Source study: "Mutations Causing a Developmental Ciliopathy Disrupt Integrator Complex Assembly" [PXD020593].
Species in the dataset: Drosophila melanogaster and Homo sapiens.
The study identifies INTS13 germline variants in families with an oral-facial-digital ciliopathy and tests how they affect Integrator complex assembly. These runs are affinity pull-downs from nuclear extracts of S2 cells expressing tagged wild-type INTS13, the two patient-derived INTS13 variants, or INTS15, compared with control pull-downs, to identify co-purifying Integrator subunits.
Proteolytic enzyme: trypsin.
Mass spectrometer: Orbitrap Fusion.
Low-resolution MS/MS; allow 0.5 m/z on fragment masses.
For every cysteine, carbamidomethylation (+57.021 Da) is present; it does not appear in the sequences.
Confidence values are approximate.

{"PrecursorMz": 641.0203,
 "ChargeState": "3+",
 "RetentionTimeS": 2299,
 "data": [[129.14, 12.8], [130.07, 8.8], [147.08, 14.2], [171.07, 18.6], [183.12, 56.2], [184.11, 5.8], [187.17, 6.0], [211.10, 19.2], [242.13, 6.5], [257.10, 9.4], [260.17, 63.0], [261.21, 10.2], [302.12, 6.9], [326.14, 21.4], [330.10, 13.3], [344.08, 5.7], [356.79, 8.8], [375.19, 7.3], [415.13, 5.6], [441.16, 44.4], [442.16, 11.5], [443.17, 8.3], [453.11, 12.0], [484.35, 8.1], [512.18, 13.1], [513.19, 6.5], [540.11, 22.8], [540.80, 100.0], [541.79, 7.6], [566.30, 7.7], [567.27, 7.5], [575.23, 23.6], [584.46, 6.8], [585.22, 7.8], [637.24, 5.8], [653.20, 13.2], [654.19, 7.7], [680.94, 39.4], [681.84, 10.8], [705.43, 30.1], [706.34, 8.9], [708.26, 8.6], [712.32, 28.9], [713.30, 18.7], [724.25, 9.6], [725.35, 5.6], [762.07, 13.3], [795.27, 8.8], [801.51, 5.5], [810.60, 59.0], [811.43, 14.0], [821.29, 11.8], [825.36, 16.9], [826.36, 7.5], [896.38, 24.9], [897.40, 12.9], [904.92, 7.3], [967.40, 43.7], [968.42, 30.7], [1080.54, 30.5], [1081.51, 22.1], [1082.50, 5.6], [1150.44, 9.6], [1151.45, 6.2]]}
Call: LGMPIDDVIAAIHSLDLK, 0.99
Modifications: none | Mass error: +0.0 ppm | Bond coverage: 14 of 17 | Measured neutral mass: 1920.039 Da
Labelled peaks:
  147.08 y1
  171.07 b2
  242.13 y2-H2O
  260.17 y2
  302.12 b3
  356.79 y6++
  375.19 y3
  484.35 y9++
  512.18 b5
  540.80 y10++
  575.23 y5
  584.46 y16+++
  705.43 y13++
  708.26 b14-H2O++
  712.32 y6
  724.25 b7-H2O
  725.35 b7-H2O 13C
  762.07 y14++
  801.51 y15-H2O++
  810.60 y15++
  825.36 y7
  826.36 y7 13C
  896.38 y8
  897.40 y8 13C
  904.92 y17++
  967.40 y9
  968.42 y9 13C
  1080.54 y10
  1081.51 y10 13C